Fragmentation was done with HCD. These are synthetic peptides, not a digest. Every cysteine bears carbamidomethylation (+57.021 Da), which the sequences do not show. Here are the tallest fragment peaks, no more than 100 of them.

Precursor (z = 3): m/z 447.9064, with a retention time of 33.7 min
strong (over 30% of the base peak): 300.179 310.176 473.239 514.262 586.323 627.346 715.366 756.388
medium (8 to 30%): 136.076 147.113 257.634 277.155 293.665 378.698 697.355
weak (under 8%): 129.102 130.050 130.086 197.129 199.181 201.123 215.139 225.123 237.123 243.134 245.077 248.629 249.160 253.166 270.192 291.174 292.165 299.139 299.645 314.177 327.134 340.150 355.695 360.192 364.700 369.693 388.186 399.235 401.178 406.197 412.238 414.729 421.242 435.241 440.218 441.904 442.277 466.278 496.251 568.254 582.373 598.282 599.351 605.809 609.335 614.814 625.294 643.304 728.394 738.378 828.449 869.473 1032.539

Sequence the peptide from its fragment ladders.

The neutral mass calculated from the precursor m/z 447.9064 and charge 3+ is 1340.697 Da.

Beginning at water plus a proton (19.018), read the y ions from the C-terminus:
y1 147.113: +128.095 = K
y2 310.176: +163.063 = Y
y3 473.239: +163.063 = Y
y4 586.323: +113.084 = L/I
y5 715.366: +129.043 = E
y6 828.449: +113.083 = L/I
Taking the last y ion from MH+ leaves 513.26 = a gap that this step does not resolve

b series from the N-terminal end, starting value H+ (1.007):
b2 270.192: +269.185 = a gap that could be L/I + R
b3 399.235: +129.043 = E
b4 514.262: +115.027 = D
b5 627.346: +113.084 = L/I
b6 756.388: +129.042 = E
b7 869.473: +113.085 = L/I
b8 1032.539: +163.066 = Y
The last b ion falls 291.16 short of MH+ minus water, which corresponds to a gap that could be K + Y

That gives [269.185 Da]EDLELYYK; these steps do not settle the rest. Each L may be isoleucine.

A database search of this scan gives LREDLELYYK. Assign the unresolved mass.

269.185: LR, 269.185 by calculation
Calculated mass 1340.698 Da; observed 1340.697 Da.

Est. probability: 99%
Fragment ions:
ion	m/z
y1-H2O	129.102
y1-NH3	130.086
imm(Y)	136.076
y1	147.113
internal LE-CO	215.139
internal LE-H2O	225.123
y3++	237.123
internal LE	243.134
internal ED	245.077
b4-H2O++	248.629
internal LY-CO	249.160
b2-NH3	253.166
b4++	257.634
b2	270.192
internal LY	277.155
y2-H2O	292.165
y4++	293.665
internal YY-CO	299.139
y2	310.176
b5++	314.177
internal YY	327.134
b6-H2O++	369.693
b6++	378.698
internal ELY-H2O	388.186
b3	399.235
internal RED	401.178
internal ELY	406.197
y6++	414.729
b7++	435.241
internal LYY	440.218
precursor-H2O+++	441.904
y3	473.239
b4-H2O	496.251
b4	514.262
y4	586.323
a5	599.351
y9-H2O++	605.809
b5-H2O	609.335
y9++	614.814
b5	627.346
y5-H2O	697.355
y5	715.366
a6	728.394
b6-H2O	738.378
b6	756.388
y6	828.449
b7	869.473
b8	1032.539